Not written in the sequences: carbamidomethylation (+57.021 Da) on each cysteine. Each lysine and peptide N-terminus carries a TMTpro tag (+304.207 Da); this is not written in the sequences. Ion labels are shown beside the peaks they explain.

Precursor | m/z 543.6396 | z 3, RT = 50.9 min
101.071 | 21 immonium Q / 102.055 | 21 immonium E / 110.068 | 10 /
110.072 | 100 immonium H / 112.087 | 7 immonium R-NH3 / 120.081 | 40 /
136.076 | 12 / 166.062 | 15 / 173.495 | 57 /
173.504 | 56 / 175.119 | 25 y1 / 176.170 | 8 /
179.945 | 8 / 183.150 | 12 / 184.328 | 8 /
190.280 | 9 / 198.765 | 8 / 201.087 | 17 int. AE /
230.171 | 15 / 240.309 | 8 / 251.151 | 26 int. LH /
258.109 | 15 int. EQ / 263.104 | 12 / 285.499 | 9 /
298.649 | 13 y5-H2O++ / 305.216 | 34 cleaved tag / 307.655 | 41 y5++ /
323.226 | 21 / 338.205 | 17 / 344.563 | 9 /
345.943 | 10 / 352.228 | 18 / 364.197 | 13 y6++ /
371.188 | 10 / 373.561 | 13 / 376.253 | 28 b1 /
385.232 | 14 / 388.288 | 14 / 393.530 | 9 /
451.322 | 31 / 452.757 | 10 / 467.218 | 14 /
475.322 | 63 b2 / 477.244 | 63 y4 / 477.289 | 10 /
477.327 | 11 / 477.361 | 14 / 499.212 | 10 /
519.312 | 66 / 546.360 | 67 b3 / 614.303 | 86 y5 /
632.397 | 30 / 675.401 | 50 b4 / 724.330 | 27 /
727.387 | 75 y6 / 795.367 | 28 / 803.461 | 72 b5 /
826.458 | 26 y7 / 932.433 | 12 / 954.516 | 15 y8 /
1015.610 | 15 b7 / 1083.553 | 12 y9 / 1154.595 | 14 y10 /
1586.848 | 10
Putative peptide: AVAEQVLHSQSR
Reliability: 0.99
Calculated mass: 1627.8967 Da
Precursor error: +0.2 ppm
Cleavages seen: 9 of 11
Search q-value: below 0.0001
Precursor neutral mass: 1627.897 Da
Stretches of unproven order: S9-S11

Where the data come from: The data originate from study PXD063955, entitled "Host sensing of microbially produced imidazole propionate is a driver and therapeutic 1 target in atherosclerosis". Source organism: Mus musculus. Protein digestion was performed with trypsin. Measured on Orbitrap Fusion (HCD).